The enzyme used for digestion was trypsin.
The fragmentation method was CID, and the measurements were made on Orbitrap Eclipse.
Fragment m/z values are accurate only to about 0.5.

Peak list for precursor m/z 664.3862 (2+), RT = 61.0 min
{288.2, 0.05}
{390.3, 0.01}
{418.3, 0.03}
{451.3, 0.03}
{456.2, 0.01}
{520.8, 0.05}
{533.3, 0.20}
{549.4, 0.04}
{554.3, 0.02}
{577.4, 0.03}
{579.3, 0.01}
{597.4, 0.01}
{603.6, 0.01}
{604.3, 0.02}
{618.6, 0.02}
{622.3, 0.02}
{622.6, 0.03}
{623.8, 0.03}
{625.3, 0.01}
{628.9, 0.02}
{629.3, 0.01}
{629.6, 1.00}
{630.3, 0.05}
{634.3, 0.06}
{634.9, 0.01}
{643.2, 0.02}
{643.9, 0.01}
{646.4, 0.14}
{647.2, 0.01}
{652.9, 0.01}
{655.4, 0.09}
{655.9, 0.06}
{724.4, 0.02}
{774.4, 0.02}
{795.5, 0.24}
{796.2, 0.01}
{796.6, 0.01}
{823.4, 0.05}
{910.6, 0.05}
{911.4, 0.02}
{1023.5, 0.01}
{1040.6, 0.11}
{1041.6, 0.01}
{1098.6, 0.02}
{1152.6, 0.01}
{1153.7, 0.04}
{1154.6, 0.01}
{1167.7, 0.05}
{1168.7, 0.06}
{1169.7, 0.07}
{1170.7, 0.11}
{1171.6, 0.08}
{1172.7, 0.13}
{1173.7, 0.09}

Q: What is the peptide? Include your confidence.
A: [TMTpro]-LDAGLHELR
Reliability: firm

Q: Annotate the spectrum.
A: 288.2: y2 +LR, 795.5: y7, 910.6: y8 +D, 418.3: b1 +[TMTpro]-L, 533.3: b2 +D, 1040.6: b7, 520.8: b7²⁺, 1153.7: b8 +L, 577.4: b8²⁺, 643.2: b4-H2O, 655.4: prec-H2O²⁺, 1041.6: b7 M+1, 1154.6: b8 M+1

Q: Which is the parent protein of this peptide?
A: Putative ABC transporter ATP-binding protein (KY5_7779, A0A291QMP8), residues 169 to 177.

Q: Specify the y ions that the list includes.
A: y2, y7 and y8.